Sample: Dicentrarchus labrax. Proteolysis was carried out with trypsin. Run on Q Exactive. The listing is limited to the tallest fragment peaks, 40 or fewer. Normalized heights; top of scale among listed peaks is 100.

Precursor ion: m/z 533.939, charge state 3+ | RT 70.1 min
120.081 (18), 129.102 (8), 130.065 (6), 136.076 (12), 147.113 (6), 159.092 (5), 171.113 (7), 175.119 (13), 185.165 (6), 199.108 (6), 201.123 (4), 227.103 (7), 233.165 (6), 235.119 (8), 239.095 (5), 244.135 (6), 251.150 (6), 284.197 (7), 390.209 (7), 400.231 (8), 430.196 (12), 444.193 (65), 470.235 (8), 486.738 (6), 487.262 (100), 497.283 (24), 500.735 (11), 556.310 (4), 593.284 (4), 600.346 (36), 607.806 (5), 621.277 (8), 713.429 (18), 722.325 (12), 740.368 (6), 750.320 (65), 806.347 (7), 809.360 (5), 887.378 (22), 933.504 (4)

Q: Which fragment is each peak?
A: 136.076 (immonium Y), 159.092 (immonium W), 175.119 (y1), 244.135 (y5 2+), 251.150 (HL internal), 390.209 (y4), 444.193 (b6 2+), 470.235 (y5-NH3), 487.262 (y5), 500.735 (b7 2+), 593.284 (a4), 600.346 (y6), 621.277 (b4), 713.429 (y7), 722.325 (a5), 750.320 (b5), 887.378 (b6)

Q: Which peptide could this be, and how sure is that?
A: RDYWEHLLPASGR (prob. 99%)

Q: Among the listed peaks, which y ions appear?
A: y1, y4, y5, y6 and y7.

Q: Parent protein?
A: Hcy-binding domain-containing protein (A0A8C4IDY6), residues 342 to 354.